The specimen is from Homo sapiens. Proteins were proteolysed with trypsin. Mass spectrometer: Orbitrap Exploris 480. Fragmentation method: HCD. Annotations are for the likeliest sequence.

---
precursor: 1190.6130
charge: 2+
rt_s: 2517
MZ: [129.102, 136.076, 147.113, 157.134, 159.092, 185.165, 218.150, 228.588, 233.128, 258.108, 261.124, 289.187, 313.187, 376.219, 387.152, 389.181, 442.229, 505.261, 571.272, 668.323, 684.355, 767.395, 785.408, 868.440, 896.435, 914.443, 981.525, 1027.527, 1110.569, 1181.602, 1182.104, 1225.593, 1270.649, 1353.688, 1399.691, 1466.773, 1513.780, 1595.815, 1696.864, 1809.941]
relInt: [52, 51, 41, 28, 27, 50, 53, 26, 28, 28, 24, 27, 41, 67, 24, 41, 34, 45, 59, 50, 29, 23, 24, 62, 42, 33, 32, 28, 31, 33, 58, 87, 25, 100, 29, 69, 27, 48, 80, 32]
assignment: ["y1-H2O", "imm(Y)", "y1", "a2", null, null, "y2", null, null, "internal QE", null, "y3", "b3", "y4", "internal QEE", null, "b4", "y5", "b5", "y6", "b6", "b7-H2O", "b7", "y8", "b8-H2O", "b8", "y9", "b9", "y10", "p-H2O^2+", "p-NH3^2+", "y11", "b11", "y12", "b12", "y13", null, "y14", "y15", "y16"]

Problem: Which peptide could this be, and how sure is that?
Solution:
1. ALQEELTELKDEISLYESAAK 0.99

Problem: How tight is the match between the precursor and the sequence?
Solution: m/z calculated: 1190.6101. Resulting error: +2.4 ppm.